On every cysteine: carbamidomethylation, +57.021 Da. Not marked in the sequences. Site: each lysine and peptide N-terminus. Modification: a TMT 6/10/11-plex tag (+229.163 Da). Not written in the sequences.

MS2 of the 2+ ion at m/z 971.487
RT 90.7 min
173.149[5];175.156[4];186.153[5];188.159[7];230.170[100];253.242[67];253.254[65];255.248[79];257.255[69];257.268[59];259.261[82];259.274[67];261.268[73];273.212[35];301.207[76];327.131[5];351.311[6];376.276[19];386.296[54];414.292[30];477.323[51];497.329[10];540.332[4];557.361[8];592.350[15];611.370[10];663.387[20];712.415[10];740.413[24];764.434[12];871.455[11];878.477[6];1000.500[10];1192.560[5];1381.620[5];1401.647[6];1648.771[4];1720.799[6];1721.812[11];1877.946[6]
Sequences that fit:
#1 AIMNEM(ox)ENTADTK (prob. 70%)
#2 AIM(ox)NEMENTADTK (prob. 25%)
Precursor neutral mass: 1940.959 Da
Fragment assignments, taking the likeliest candidate:
mz,ion
376.276,y1
477.323,y2
592.350,y3
663.387,y4
764.434,y5
878.477,y6
301.207,b1
414.292,b2
871.455,b6-64
1000.500,b7-64
1401.647,b11-64
273.212,a1
386.296,a2
230.170,whole tag

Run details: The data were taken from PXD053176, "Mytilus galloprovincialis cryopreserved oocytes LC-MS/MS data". Origin (species): Mytilus galloprovincialis. The protein sample was treated with trypsin for digestion. The instrument in this experiment was LTQ Orbitrap Elite.